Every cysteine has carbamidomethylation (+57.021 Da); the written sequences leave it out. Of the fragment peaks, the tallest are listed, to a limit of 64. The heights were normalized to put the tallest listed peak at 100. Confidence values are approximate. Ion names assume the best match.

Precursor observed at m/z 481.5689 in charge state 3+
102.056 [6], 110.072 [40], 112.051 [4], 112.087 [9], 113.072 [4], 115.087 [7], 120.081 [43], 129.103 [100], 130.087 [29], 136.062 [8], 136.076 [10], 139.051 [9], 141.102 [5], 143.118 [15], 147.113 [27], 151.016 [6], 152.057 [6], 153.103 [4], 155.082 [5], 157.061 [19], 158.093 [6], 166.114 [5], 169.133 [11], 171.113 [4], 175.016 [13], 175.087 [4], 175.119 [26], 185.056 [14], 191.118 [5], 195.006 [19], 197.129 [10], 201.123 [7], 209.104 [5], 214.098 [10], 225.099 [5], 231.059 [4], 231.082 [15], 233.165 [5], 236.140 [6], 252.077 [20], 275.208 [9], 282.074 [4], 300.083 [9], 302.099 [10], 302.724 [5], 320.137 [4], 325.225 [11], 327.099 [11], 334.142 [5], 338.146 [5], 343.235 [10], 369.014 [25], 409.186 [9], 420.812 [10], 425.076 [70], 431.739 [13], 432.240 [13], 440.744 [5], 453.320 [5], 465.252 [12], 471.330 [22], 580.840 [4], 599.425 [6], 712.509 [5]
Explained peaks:
y1 147.11
y2 275.21
y4 471.33
y5 599.43
y6 712.51
y10++ 580.84
y1-H2O 129.10
y1-NH3 130.09
y4-H2O 453.32
b2-H3PO4 185.06
b3-H3PO4 300.08
int(DDA) 302.10
int(KPV) 325.23
int(DAF) 334.14
immonium F 120.08
Top hit: S(ph)DDDAFIKPVKK [99%]
PTMs: phosphorylation on S1; Formula: C61H100N15O23P; Share of listed intensity explained: 36%; Cleavages seen: 6 of 11; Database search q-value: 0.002; Protein match: Ribosome biogenesis protein Kri1 (NCU06409, Q7RWE9); Position in protein: 208-219; Species: Neurospora crassa; Peptide ends: one end was not made by the enzyme; Stretches of unproven order: S1-D2, D3-F6, P9-V10

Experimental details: This sample is of Neurospora crassa origin. The sample: strain: FGSC 2489; genotype: wild type; medium: Vogel's salts, pre-grown on 2% sucrose; treatment: D-glucose; dose: 2 mM; time: 2 minute; extract: IMAC phosphopeptide enrichment. Digestion protease: trypsin. The peptides were measured on Q Exactive.